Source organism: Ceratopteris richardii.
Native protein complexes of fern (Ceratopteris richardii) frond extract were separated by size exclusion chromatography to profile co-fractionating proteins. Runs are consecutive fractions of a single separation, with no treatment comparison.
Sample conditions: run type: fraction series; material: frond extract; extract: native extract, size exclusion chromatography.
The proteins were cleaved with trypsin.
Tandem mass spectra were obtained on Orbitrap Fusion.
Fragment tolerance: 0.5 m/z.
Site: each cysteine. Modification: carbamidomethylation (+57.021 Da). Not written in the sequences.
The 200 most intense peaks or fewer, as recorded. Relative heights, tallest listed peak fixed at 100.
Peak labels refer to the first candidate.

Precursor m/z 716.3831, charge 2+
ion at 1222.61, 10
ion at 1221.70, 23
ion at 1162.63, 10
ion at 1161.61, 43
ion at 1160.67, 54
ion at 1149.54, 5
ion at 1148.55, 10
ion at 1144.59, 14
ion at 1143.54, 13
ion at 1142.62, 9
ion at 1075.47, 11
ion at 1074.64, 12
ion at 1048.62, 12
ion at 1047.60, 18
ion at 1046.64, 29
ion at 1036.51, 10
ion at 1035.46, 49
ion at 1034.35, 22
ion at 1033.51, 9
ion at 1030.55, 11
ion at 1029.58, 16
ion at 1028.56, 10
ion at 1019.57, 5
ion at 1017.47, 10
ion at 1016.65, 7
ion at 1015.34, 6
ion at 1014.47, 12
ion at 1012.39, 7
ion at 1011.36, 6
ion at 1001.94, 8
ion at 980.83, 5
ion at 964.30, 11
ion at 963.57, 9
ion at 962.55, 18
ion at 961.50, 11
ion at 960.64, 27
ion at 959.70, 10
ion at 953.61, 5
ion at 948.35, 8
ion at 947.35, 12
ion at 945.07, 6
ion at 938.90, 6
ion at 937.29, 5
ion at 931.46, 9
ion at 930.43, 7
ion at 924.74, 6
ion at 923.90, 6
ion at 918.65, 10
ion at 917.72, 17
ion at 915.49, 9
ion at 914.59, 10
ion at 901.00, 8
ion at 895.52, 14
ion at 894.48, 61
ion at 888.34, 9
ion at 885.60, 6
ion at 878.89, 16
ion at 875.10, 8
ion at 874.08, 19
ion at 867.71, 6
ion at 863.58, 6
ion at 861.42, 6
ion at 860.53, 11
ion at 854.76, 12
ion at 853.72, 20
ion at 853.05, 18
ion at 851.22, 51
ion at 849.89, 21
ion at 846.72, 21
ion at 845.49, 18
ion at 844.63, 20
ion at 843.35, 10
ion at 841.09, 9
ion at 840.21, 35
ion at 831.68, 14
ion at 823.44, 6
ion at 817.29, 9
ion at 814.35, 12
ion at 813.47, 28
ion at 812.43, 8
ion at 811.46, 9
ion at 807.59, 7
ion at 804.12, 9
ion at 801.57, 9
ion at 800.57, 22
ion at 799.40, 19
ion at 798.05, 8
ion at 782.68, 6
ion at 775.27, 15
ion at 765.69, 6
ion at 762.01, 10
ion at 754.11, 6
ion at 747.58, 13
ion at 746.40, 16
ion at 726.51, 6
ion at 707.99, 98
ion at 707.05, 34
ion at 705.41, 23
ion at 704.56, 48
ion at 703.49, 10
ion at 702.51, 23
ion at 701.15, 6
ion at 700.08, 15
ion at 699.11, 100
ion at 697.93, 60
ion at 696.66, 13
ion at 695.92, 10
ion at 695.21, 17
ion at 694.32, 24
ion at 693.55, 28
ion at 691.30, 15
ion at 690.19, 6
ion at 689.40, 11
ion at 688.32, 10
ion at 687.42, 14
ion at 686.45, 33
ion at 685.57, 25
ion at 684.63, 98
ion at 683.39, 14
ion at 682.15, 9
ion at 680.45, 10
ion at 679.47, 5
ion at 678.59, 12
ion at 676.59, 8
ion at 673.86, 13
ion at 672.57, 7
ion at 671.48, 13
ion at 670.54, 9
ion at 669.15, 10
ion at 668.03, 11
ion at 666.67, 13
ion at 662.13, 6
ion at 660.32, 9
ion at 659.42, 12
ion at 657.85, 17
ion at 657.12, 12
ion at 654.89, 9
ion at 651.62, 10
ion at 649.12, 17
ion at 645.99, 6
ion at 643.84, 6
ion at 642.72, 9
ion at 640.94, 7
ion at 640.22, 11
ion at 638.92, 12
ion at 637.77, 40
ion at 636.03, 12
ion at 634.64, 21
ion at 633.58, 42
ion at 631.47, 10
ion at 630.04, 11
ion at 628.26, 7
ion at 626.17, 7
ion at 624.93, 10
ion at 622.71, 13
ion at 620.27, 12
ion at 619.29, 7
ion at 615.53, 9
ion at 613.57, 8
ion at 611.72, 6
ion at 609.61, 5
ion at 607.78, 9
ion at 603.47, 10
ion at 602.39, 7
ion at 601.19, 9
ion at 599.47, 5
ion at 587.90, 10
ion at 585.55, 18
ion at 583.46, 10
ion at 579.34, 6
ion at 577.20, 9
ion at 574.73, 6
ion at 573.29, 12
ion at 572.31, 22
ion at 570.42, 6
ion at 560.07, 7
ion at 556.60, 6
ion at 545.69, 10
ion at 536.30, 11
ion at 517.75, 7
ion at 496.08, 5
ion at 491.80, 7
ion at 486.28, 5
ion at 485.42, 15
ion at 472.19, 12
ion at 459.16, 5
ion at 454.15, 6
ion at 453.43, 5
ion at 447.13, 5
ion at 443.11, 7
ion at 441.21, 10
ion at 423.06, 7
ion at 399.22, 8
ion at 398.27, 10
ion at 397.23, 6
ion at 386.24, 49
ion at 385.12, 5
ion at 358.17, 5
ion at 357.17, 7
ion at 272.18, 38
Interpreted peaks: [(272.18, "y2 +PR"), (386.24, "y3 +N"), (485.42, "y4 +V"), (572.31, "y5 +S"), (686.45, "y6 +N"), (962.55, "y8 +YL"), (1148.55, "y10 +DA"), (746.40, "b7"), (860.53, "b8 +N"), (1046.64, "b10 +SV"), (1160.67, "b11 +N"), (1016.65, "y9-NH3"), (930.43, "b9-NH3"), (1028.56, "b10-H2O"), (1029.58, "b10-NH3"), (1142.62, "b11-H2O"), (486.28, "y4 isotope"), (687.42, "y6 isotope"), (861.42, "b8 isotope"), (963.57, "y8 isotope"), (1030.55, "b10-NH3 isotope"), (1047.60, "b10 isotope"), (1149.54, "y10 isotope"), (1161.61, "b11 isotope")]
Candidate peptides:
1. GLLDAYLNSVNPR 0.99
PTMs: none
Formula: C63H102N18O20
Calculated monoisotopic mass: 1430.7518 Da
Error: -0.1 ppm
Matched intensity: 16%
Bonds covered: 7 of 12
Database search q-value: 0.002
Measured neutral mass: 1430.752 Da